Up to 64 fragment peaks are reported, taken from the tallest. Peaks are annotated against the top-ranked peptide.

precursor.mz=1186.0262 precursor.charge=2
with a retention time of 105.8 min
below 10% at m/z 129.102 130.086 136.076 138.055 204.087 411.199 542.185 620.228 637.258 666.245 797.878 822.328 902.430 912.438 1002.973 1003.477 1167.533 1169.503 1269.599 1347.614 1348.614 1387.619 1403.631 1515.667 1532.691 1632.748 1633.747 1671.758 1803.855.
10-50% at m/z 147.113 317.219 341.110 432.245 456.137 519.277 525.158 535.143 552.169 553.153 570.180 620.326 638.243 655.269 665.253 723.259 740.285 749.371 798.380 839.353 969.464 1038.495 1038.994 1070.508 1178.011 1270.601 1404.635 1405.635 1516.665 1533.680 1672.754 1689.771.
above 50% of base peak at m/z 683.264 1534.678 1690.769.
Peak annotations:
y1 +K 147.113
y3 +GI 317.219
y14 1532.691
b3 +[Gln->pyro-Glu]-QDN 341.110
b4 +D 456.137
b5 +N 570.180
b6 +I 683.264
b7 +G 740.285
b8 +V 839.353
y1-H2O 129.102
y1-NH3 130.086
y14-NH3 1515.667
y16-NH3 1671.758
b5-H2O 552.169
b5-NH3 553.153
b6-H2O 665.253
b7-NH3 723.259
b8-NH3 822.328
a5 542.185
a6 655.269
Y immonium 136.076
y14-NH3+i 1516.665
Sequence: [Gln->pyro-Glu]-QDNDNIGVEGYNTGYETSNGIK
Confidence: fairly high, 90%
Calculated monoisotopic mass: 2370.0248 Da | Share of listed intensity explained: 37% | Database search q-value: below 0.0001 | Protein: LCP18 (692371, O96052) | Neutral mass: 2370.038 Da | Residues whose order the peaks leave open: Q1-N3, E9-N19, G20-I21

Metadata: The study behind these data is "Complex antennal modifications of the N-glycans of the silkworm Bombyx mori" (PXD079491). The biological material was derived from Bombyx mori. The sample: extract: HILIC glycopeptide enrichment, trypsin in-solution digest. Cleaved with trypsin. Fragmentation by HCD; spectra measured on Q Exactive HF.